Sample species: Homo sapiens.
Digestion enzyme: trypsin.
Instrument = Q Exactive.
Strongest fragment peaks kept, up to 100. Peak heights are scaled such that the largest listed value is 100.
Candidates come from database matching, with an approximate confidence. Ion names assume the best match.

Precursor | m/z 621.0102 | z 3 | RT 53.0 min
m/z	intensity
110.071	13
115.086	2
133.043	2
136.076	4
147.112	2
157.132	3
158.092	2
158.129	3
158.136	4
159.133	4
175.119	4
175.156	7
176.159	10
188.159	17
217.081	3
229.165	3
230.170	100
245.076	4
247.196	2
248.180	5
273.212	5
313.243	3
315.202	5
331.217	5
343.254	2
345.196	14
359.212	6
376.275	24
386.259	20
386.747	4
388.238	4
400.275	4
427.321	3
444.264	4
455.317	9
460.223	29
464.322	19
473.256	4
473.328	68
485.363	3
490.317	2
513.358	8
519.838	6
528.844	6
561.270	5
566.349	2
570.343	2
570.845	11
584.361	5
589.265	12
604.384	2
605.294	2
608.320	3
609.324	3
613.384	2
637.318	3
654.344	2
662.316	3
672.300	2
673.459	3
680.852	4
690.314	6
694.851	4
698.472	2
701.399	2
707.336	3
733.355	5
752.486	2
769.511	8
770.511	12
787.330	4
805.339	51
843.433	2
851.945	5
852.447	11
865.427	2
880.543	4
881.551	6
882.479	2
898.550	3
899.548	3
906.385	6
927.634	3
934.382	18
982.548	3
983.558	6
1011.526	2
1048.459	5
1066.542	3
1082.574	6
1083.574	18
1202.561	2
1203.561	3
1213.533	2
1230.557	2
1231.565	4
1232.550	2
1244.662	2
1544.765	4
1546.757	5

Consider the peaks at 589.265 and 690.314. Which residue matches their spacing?
The observed gap, 101.049, agrees with the residue mass of threonine (T), 101.048.

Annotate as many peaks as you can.
whole tag 230.170 | y2 473.328 | b5 805.339 | b2 460.223 | y1 376.275 | y4^2+ 464.322 | b6 934.382 | b1 345.196 | b3 589.265 | y2-H2O 455.317 | y5-H2O^2+ 519.838 | y5^2+ 528.844 | b4 690.314 | a6 906.385 | a3 561.270 | internal-EPK(tmt) 584.361 | b8^2+ 694.851 | b5-H2O 787.330 | y4 927.634 | a4 662.316 | b4-H2O 672.300 | y8^2+ 701.399 | internal-EPK(tmt)-H2O 566.349

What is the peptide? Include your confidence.
(tmt)-DDETDEPK(tmt)PK(tmt) (prob. 99%)

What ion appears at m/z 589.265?
m/z 589.265 is assigned as b3, that is, the first 3 residues (DDE), charge 1+.

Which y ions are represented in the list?
y1, y2, y4, y5 and y8.

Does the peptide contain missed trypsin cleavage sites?
No.